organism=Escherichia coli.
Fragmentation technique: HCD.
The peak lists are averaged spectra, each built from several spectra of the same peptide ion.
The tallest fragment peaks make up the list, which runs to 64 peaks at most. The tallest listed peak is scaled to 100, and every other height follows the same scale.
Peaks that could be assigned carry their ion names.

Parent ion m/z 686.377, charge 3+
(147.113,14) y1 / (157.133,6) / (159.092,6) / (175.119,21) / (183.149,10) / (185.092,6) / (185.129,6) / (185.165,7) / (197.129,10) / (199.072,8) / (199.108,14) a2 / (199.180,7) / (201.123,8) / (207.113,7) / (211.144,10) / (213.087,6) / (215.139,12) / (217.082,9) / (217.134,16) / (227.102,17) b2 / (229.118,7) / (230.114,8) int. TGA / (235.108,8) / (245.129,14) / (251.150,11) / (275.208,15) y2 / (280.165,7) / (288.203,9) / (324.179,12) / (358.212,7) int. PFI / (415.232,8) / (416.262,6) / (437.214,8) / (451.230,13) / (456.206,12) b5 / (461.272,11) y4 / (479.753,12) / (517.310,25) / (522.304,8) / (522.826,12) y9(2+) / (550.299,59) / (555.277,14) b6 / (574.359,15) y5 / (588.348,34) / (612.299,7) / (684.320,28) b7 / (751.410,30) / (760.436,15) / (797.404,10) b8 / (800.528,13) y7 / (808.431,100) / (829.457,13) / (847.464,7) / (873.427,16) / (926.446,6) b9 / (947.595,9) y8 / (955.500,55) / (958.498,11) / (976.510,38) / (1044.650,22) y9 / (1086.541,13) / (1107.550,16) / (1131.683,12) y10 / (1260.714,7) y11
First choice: PETGAVELESPFILLADKK
Conf.: very high, 99%
Chemical formula: C94H153N21O30 | Theoretical neutral mass: 2056.1092 Da | Explained intensity: 26% | Backbone bonds with an ion: 13 of 18 | From protein: Chaperonin GroEL (groEL, P0A6F5) | Residues: 208-226 | Taxon: Escherichia coli | Order not shown by the fragments: P1-E2, T3-A5, A16-D17